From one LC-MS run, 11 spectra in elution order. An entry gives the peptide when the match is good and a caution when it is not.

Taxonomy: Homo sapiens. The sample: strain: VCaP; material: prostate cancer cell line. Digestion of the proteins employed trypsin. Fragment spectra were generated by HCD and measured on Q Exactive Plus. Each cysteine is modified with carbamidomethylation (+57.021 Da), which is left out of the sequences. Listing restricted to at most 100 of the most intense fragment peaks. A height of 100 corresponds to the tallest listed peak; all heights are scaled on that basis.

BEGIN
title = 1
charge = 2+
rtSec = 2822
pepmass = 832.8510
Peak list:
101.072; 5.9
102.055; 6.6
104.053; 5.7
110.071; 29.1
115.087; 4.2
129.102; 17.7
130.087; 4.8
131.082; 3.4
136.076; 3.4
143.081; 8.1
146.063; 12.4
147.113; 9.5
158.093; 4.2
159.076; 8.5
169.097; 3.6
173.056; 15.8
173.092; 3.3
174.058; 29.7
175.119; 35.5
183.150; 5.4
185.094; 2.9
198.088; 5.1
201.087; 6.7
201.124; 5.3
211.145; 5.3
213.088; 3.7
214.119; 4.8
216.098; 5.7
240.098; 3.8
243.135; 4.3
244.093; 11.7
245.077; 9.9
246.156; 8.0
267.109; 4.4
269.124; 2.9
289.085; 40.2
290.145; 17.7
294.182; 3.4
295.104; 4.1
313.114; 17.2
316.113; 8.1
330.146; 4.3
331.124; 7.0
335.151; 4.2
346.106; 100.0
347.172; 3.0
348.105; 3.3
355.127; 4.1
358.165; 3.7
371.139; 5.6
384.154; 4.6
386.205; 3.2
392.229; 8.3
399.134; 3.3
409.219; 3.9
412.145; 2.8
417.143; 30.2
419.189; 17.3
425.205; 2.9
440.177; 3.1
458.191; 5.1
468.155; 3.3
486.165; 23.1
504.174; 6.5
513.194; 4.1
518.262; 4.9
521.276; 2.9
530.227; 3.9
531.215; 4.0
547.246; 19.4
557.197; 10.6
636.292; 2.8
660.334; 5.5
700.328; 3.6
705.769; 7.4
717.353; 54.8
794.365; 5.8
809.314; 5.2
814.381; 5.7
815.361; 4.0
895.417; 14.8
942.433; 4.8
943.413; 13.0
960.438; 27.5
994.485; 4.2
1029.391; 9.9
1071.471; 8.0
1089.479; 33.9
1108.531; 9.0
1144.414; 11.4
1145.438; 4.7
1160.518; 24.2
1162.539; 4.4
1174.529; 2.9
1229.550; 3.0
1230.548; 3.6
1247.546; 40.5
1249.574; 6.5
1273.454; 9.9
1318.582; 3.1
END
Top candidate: no peptide assigned

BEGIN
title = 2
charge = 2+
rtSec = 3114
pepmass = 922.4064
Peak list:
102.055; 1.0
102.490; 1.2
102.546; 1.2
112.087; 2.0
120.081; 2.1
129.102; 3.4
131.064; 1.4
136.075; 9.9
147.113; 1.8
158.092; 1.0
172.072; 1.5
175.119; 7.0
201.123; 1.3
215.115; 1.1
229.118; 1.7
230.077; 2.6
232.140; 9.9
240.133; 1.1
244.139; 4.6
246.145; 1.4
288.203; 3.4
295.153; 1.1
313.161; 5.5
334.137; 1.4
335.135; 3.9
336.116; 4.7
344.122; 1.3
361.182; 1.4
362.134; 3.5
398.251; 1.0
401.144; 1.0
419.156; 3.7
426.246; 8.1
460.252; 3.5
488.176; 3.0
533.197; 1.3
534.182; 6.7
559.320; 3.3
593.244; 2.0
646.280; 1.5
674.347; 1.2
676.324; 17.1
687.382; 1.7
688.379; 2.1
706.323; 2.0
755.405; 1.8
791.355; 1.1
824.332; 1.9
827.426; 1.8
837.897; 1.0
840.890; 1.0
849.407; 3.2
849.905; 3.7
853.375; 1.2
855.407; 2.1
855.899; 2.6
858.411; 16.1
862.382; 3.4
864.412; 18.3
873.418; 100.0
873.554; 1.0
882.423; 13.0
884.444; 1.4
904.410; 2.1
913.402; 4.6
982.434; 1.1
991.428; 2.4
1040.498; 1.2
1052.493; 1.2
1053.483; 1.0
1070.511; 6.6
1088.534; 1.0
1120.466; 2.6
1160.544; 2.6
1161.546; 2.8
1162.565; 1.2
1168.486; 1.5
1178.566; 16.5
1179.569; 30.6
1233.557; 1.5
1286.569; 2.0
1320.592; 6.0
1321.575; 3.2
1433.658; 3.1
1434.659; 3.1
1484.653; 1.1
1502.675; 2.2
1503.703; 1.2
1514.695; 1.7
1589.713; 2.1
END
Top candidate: RSS(+79.97)LSLEEADSEVEGR 95%; alternatively RS(+79.97)SLSLEEADSEVEGR 5%
The peaks do not settle the modification site.
Modified residues: phosphorylation on S3
Chemical formula: C70H119N22O34P
Calculated monoisotopic mass: 1842.7997 Da
From protein: Uncharacterized protein C9orf152 (C9orf152, Q5JTZ5)
Order taken from the database: R1-S2, S11-E12
Peaks accounted for for the first candidate:
102.055	Imm-E
112.087	Imm-R-NH3
158.092	y1-NH3
175.119	y1
201.123	int. LS
215.115	y2-NH3
229.118	int. EV
232.140	y2
244.139	b2
313.161	b3-H3PO4
361.182	y3
426.246	b4-H3PO4
460.252	y4
593.244	b5-H2O
676.324	y6
706.323	b6-H2O
755.405	b7-H3PO4
791.355	y7
853.375	b7
862.382	y8
873.418	prec-H3PO4^2
884.444	b8-H3PO4
913.402	prec-H2O^2
982.434	b8
991.428	y9
1070.511	b10-H3PO4
1120.466	y10
1168.486	b10
1233.557	y11
1286.569	b12-H3PO4
1320.592	y12
1433.658	y13
1434.659	y13 13C
1502.675	y14-H3PO4
1514.695	b14-H3PO4
1589.713	y15-H3PO4

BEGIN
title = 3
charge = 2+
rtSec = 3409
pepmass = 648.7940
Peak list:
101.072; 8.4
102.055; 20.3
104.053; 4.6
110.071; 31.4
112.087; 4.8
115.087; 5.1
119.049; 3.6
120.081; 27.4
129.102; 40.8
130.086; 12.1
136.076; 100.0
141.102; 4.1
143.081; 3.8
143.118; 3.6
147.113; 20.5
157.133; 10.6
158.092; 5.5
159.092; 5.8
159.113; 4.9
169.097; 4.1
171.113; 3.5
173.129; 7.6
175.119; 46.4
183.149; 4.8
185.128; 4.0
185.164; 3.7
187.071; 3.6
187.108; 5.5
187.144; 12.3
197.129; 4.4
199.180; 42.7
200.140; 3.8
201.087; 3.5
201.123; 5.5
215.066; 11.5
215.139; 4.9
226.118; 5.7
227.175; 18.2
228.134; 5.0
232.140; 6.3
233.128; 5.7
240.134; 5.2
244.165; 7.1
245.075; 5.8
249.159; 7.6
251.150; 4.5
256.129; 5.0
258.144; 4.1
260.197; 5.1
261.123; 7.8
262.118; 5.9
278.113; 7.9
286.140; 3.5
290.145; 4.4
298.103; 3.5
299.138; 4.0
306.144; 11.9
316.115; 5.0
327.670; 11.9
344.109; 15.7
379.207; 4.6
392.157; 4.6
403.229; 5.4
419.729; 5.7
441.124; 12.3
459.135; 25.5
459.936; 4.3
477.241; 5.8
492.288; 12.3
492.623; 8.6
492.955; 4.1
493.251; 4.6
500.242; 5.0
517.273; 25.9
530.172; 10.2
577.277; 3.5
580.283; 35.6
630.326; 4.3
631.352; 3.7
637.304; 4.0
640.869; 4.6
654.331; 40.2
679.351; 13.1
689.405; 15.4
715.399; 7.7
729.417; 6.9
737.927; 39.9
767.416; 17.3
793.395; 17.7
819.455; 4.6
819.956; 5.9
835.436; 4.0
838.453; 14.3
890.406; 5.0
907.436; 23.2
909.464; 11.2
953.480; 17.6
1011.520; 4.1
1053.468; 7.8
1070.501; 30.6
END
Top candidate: (+27.99)-DAEDALHNLDR 85%
Modified residues: formylation on the N-terminus
Chemical formula: C52H81N17O22
Calculated monoisotopic mass: 1295.5742 Da
From protein: Serine/arginine-rich splicing factor 10 (SRSF10, O75494)
Order taken from the database: none
Peaks accounted for:
102.055	Imm-E
110.071	Imm-H
112.087	Imm-R-NH3
158.092	y1-NH3
175.119	y1
187.071	a2
215.066	b2
290.145	y2
316.115	a3
327.670	y5^2
344.109	b3
403.229	y3
419.729	y7^2
441.124	b4-H2O
459.135	b4
477.241	y8^2
500.242	y4-NH3
517.273	y4
530.172	b5
577.277	y10^2
637.304	y5-NH3
654.331	y5
767.416	y6
838.453	y7
953.480	y8

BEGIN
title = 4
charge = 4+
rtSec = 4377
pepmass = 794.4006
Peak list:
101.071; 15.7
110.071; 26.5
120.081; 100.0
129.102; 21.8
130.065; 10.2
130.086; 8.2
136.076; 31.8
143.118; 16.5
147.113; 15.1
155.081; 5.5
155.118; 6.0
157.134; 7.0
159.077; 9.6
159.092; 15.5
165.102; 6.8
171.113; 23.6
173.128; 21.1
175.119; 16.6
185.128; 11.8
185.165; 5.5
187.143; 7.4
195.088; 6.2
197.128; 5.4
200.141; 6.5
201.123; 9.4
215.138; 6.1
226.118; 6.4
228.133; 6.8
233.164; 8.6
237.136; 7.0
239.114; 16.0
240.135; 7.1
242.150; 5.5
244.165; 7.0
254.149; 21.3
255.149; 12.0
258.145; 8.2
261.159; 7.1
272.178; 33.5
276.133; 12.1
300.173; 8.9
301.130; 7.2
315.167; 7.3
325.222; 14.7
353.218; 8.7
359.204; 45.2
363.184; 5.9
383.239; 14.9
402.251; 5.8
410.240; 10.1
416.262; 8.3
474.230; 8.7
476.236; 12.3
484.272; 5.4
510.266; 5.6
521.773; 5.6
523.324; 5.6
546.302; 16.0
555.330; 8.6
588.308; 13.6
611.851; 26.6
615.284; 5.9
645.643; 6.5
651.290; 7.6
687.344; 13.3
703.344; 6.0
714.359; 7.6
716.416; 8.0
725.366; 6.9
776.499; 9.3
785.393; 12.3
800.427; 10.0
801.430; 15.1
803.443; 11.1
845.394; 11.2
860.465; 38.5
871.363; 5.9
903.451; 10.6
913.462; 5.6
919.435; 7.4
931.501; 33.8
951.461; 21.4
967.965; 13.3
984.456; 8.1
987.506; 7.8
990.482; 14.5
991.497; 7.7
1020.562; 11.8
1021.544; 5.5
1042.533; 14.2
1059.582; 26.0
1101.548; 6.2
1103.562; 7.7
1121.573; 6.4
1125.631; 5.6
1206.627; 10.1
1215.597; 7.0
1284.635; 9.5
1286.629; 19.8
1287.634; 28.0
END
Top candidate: IGTVGIASYDYHQGSGTFLFQAGSGIYHVK selected as M+1 90%
Modified residues: none
Chemical formula: C146H213N37O43
Calculated monoisotopic mass: 3172.5618 Da
From protein: Dipeptidyl peptidase 8 (DPP8, Q6V1X1)
Order taken from the database: I1-G2, T3-Q13, G14-L19, F20-Q21, G25-I26, H28-V29
Peaks accounted for:
101.071	Imm-Q
110.071	Imm-H
120.081	Imm-F
129.102	y1-H2O
130.086	y1-NH3
136.076	Imm-Y
143.118	a2
147.113	y1
171.113	b2
240.135	int. GTV-H2O
242.150	int. GIA
244.165	a3
254.149	b3-H2O
258.145	int. GTV
315.167	int. GTVG
353.218	b4-H2O
383.239	y3
410.240	b5-H2O
521.773	y10-NH3^2
523.324	b6-H2O
546.302	y4
703.344	b13^2
716.416	y6
803.443	y7
845.394	b17-H2O^2
860.465	y8
919.435	b18-NH3^2
931.501	y9
1042.533	y10-NH3
1206.627	y11

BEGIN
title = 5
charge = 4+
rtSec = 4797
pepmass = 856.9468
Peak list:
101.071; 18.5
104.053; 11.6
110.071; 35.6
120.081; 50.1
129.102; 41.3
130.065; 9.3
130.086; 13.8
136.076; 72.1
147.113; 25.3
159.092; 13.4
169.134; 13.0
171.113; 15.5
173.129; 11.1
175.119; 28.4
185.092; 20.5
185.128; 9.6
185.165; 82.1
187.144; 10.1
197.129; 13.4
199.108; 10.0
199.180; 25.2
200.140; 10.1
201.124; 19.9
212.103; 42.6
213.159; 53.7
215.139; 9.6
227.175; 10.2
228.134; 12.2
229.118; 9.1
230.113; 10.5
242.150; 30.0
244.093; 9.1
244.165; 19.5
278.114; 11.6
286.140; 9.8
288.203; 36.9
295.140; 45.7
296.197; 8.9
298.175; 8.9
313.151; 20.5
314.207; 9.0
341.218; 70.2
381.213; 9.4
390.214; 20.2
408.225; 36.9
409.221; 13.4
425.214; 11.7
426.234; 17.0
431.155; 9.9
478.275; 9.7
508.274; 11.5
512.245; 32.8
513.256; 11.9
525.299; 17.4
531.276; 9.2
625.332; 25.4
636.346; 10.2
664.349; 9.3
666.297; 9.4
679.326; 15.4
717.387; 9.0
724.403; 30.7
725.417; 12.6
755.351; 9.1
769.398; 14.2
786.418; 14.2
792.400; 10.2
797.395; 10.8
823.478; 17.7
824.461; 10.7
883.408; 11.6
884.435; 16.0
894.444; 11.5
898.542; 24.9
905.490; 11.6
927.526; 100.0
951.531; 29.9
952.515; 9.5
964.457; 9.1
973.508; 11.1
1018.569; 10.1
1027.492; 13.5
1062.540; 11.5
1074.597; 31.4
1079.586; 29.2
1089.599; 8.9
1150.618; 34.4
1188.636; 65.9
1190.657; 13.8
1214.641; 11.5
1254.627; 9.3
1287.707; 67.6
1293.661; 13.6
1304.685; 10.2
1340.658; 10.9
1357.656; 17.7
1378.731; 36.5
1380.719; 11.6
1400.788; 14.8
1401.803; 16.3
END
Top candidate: IVTTTGAVPGRPTMMISTTAMN(+0.98)TALLQWHPPK selected as M+2 75%; alternatively IVTTTGAVPGRPTMMISTTAMNTALLQWHPPK selected as M+3 15%
Either deamidation, or the instrument picked a heavier isotope.
From protein: Receptor-type tyrosine-protein phosphatase F (PTPRF, P10586)
Peaks accounted for for the first candidate:
101.071	Imm-Q
104.053	Imm-M
110.071	Imm-H
129.102	y1-H2O
130.086	y1-NH3
147.113	y1
159.092	Imm-W
171.113	y3^2
185.165	a2
212.103	int. TGA-H2O
213.159	b2
228.134	int. GAV
230.113	int. TGA
244.165	y2
296.197	b3-H2O
314.207	b3
341.218	y3
478.275	y4
664.349	y5
725.417	b8-H2O
792.400	y6
905.490	y7
1018.569	y8
1190.657	y10
1254.627	y22-H2O^2
1287.707	y11-H2O
1340.658	y24^2

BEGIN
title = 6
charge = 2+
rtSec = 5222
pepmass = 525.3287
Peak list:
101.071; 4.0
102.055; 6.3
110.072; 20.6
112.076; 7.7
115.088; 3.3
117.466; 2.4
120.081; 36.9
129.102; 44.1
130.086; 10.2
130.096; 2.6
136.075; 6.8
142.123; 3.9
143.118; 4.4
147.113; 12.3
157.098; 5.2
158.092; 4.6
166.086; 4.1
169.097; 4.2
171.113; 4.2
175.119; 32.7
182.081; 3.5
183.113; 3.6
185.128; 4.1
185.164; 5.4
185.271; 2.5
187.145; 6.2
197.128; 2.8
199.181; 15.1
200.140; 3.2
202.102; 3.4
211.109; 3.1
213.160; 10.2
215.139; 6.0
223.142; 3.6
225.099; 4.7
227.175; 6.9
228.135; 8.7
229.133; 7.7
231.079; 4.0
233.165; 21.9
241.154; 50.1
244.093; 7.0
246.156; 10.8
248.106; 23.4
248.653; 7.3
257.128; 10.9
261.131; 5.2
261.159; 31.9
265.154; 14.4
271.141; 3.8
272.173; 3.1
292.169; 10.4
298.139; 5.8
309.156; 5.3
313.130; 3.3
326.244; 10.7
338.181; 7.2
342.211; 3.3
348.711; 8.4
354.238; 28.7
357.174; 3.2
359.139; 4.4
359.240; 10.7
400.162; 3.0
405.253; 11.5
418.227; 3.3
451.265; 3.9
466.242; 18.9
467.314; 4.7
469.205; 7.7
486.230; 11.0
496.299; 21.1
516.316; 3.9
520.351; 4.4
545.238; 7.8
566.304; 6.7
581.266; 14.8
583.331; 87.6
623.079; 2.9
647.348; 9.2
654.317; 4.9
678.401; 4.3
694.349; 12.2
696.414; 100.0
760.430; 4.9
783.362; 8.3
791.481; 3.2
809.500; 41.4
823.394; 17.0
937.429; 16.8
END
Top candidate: (+27.99)-VLLLSHLAR 85%
Modified residues: formylation on the N-terminus
Chemical formula: C48H84N14O12
Calculated monoisotopic mass: 1048.6393 Da
From protein: Translocation protein SEC63 homolog (SEC63, Q9UGP8)
Order taken from the database: V1-L2
Peaks accounted for:
110.072	Imm-H
158.092	y1-NH3
175.119	y1
185.128	int. LA
199.181	int. LL-CO
213.160	a2
223.142	b2-H2O
225.099	int. SH
227.175	int. LL
241.154	b2
246.156	y2
248.653	y4^2
292.169	y5^2
326.244	a3
338.181	int. LSH
342.211	y3-NH3
348.711	y6^2
354.238	b3
359.240	y3
405.253	y7^2
451.265	int. LLSH
496.299	y4
516.316	prec-H2O^2
566.304	y5-NH3
583.331	y5
678.401	y6-H2O
696.414	y6
791.481	y7-H2O
809.500	y7

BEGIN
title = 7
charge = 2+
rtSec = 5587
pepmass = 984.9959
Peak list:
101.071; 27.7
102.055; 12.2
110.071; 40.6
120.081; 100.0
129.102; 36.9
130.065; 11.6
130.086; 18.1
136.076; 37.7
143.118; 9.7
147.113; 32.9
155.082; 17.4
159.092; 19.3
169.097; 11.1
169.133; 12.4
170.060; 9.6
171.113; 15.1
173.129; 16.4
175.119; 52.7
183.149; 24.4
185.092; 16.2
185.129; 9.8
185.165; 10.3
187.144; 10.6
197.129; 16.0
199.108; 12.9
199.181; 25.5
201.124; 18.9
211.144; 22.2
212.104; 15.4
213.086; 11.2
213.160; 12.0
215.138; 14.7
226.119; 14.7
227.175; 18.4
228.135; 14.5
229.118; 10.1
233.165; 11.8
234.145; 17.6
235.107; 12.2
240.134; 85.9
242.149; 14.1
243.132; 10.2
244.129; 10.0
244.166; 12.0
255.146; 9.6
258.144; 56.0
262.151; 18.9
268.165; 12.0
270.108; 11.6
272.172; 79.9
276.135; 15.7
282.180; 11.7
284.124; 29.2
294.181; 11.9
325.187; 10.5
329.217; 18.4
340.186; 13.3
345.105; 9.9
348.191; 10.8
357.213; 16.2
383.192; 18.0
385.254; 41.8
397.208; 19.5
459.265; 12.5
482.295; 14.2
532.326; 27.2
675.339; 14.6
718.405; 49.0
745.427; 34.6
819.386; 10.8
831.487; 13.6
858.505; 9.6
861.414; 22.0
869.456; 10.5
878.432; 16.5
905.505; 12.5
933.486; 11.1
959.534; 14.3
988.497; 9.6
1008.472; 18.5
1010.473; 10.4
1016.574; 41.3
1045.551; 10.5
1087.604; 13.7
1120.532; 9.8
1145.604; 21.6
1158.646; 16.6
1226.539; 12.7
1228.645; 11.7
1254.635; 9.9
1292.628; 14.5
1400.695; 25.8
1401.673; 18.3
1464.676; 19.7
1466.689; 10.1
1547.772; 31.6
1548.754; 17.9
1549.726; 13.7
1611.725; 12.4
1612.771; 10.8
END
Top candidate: GSLVFGDM(+15.99)EGQIWFLPR selected as M+1 99%
Modified residues: oxidation on M8
Chemical formula: C91H134N22O25S
Calculated monoisotopic mass: 1966.9611 Da
From protein: Vacuolar protein sorting-associated protein 11 homolog (VPS11, Q9H270)
Order taken from the database: G1-L3, G6-D7
Peaks accounted for:
101.071	Imm-Q
102.055	Imm-E
120.081	Imm-F
159.092	Imm-W
175.119	y1
240.134	b3-H2O
255.146	y2-NH3
258.144	b3
272.172	y2
329.217	a4
357.213	b4
385.254	y3
532.326	y4
718.405	y5
831.487	y6
959.534	y7
1016.574	y8
1145.604	y9
1228.645	y10-CH4SO
1292.628	y10
1400.695	y12-CH4SO
1464.676	y12
1547.772	y13-CH4SO

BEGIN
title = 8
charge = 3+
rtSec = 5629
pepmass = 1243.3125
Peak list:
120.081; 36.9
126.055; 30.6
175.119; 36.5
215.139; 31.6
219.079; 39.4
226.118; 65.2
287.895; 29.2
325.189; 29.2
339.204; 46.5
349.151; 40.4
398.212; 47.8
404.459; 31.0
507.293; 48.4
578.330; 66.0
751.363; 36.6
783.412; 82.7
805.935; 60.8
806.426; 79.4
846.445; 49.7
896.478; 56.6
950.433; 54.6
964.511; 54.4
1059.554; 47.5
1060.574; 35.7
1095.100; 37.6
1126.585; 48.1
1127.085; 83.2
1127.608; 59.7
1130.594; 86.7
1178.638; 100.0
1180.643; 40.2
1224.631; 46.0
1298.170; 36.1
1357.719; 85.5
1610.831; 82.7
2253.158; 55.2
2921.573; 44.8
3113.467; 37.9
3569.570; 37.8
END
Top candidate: SMLSNFAQAPQLSVPGGLLGM(+15.99)PGVNIAYLNTGIGGHK selected as M+2 85%
Modified residues: oxidation on M21
Chemical formula: C165H265N45O49S2
Calculated monoisotopic mass: 3724.9069 Da
From protein: Transcriptional repressor p66-beta (GATAD2B, Q8WXI9)
Order taken from the database: S1-M2, L3-A9, P10-V14, P15-L18, L19-M21, P22-V24, N25-I26, N30-I33, G34-K37
Peaks accounted for:
120.081	Imm-F
219.079	b2
339.204	int. PQL
349.151	int. SNF
398.212	y4
783.412	y8
805.935	y16^2
896.478	y9
950.433	b9
964.511	y19^2
1059.554	y10
1126.585	y23^2
1127.085	y23^2 13C
1130.594	y11
1357.719	y13

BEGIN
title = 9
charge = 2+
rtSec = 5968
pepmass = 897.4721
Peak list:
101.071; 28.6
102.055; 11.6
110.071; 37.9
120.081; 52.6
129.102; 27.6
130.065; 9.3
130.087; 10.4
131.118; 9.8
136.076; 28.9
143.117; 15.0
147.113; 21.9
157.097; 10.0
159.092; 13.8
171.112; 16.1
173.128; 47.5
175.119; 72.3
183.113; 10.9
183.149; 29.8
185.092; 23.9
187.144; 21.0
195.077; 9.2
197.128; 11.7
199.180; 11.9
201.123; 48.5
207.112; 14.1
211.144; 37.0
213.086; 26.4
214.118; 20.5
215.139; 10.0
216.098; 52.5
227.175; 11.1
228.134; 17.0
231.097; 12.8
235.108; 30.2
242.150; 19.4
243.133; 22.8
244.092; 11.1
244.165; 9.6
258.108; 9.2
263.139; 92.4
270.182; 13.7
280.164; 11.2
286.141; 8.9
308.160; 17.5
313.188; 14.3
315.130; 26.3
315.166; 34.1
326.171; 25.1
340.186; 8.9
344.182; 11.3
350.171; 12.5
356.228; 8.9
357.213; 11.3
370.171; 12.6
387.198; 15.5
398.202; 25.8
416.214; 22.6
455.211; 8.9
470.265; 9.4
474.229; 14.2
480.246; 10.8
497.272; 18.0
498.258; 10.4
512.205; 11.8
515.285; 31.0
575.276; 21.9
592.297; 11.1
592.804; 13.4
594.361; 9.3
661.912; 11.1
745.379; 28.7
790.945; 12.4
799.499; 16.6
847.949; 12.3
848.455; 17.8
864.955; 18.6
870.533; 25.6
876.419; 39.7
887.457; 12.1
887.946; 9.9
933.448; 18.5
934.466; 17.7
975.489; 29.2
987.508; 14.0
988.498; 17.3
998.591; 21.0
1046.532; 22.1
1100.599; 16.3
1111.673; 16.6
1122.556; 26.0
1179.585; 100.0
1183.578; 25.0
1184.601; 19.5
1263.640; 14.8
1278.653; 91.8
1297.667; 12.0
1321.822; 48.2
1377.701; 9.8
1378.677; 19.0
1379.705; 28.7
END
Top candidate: TVTNVVGFVMGLTSPDR selected as M+1 98%
Modified residues: none
Chemical formula: C78H129N21O25S
Calculated monoisotopic mass: 1791.9189 Da
From protein: Inactive N-acetylated-alpha-linked acidic dipeptidase-like protein 2 (NAALADL2, Q58DX5)
Order taken from the database: T1-V2, T3-N4, G11-L12, P15-D16
Peaks accounted for:
120.081	Imm-F
173.128	a2
175.119	y1
183.113	b2-H2O
201.123	b2
286.141	int. TSP
313.188	int. NVV
315.166	int. VTN
370.171	y3-NH3
387.198	y3
398.202	b4-H2O
416.214	b4
474.229	y4
497.272	b5-H2O
498.258	b5-NH3
515.285	b5
575.276	y5
745.379	y7
876.419	y8
887.946	prec-H2O^2
975.489	y9
1122.556	y10
1179.585	y11
1278.653	y12
1377.701	y13

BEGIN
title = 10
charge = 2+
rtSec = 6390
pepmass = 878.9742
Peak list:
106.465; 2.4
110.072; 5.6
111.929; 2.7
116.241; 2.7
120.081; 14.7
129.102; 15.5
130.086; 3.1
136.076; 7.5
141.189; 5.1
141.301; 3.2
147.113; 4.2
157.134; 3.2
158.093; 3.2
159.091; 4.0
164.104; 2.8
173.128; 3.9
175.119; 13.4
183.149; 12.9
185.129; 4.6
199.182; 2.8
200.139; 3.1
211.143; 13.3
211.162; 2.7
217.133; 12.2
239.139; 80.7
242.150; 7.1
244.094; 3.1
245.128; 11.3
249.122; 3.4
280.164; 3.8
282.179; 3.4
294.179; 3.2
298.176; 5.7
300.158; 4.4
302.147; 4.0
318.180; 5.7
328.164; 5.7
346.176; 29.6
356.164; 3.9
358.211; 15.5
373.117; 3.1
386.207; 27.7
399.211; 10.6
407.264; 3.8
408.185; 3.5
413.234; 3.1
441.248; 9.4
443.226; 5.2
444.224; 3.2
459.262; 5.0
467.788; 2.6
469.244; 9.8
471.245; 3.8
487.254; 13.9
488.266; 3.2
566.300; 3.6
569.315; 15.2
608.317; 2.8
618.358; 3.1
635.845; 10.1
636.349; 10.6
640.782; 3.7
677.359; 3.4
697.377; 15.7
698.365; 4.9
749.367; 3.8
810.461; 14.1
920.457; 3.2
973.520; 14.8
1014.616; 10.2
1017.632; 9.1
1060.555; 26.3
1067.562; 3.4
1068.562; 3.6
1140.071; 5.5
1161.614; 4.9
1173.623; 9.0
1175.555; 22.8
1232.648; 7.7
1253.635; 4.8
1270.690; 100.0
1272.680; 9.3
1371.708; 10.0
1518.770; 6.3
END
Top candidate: (+27.99)-LPFTPLSYIQGLSHR 85%
Modified residues: formylation on the N-terminus
Chemical formula: C82H125N21O22
Calculated monoisotopic mass: 1755.9308 Da
From protein: Calcium load-activated calcium channel (TMCO1, Q9UM00)
Order taken from the database: L1-P2, L6-S7, G11-L12, S13-H14
Peaks accounted for:
110.072	Imm-H
120.081	Imm-F
136.076	Imm-Y
158.093	y1-NH3
175.119	y1
211.143	a2
217.133	int. PF-CO
239.139	b2
242.150	int. IQ
245.128	int. PF
249.122	int. FT
280.164	int. PLS-H2O
298.176	int. PLS
328.164	int. PFT-H2O
346.176	int. PFT
358.211	a3
386.207	b3
399.211	y3
443.226	int. PFTP
459.262	a4
469.244	b4-H2O
487.254	b4
566.300	b5-H2O
569.315	y5
635.845	y11^2
636.349	y11^2 13C
677.359	y12-H2O^2
697.377	y6
810.461	y7
973.520	y8
1060.555	b9
1173.623	y10
1270.690	y11

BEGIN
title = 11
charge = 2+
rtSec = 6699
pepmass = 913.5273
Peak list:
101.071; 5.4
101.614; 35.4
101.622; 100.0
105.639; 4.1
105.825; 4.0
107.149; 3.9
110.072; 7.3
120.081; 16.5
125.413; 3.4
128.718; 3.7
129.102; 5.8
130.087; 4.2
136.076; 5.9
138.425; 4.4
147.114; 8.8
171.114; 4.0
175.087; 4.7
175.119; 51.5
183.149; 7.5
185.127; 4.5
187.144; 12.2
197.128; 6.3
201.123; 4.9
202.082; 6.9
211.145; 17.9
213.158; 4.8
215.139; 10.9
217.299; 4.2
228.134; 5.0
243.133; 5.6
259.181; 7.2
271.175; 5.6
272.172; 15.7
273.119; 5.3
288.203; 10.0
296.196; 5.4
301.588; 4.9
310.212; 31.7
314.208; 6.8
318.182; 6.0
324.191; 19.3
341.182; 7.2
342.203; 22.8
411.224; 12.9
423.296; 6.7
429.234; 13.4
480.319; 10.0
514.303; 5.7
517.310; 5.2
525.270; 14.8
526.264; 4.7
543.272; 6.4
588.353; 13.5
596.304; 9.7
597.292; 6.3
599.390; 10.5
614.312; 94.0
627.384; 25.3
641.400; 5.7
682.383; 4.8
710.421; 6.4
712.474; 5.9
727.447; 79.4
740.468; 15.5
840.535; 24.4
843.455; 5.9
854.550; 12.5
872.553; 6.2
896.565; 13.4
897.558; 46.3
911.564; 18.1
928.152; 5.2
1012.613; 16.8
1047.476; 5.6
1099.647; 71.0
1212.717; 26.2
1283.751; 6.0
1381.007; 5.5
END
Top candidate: (+27.99)-LSLSNAISTALPLTQLR 80%; alternatively LSLS(+27.99)NAISTALPLTQLR 5%
The peaks do not settle the modification site.
From protein: Cytoplasmic dynein 1 heavy chain 1 (DYNC1H1, Q14204)
Peaks accounted for for the first candidate:
101.071	Imm-Q
175.119	y1
183.149	int. LP-CO
185.127	int. AI
187.144	int. LT-CO
197.128	int. LT-H2O
201.123	a2
202.082	int. SN
211.145	int. LP
215.139	int. LT
271.175	y2-NH3
273.119	int. SNA
288.203	y2
314.208	a3
324.191	b3-H2O
342.203	b3
411.224	b4-H2O
429.234	b4
517.310	y4
525.270	b5-H2O
543.272	b5
596.304	b6-H2O
597.292	b6-NH3
614.312	b6
710.421	y6-NH3
727.447	y6
840.535	y7
911.564	y8
1012.613	y9
1099.647	y10
1212.717	y11
1283.751	y12